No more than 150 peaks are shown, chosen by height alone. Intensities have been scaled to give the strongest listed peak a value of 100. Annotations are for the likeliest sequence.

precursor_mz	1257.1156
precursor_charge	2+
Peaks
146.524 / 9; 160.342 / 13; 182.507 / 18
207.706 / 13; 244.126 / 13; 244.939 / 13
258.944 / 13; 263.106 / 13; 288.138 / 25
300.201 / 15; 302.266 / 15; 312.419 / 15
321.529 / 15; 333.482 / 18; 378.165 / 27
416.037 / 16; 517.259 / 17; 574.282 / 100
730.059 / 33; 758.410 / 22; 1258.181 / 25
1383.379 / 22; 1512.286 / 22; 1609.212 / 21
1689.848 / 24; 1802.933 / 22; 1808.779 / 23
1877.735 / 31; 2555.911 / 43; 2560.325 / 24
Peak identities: {"574.282": "y6", "378.165": "b3", "758.410": "y8", "517.259": "y5"}
Possible sequences:
* YVDYLGNPSANGLYDLALGPADSK (60%)

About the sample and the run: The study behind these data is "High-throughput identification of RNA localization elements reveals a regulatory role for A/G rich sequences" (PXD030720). The sample is from Mus musculus. Experimental condition: material: RNA pull-down eluate from differentiated neuronal cell lysate; extract: desthiobiotinylated RNA affinity purification. The protease used was trypsin. Instrument for these spectra: Q Exactive HF. Fragments with a clear isotope pattern were recalculated as singly charged ions.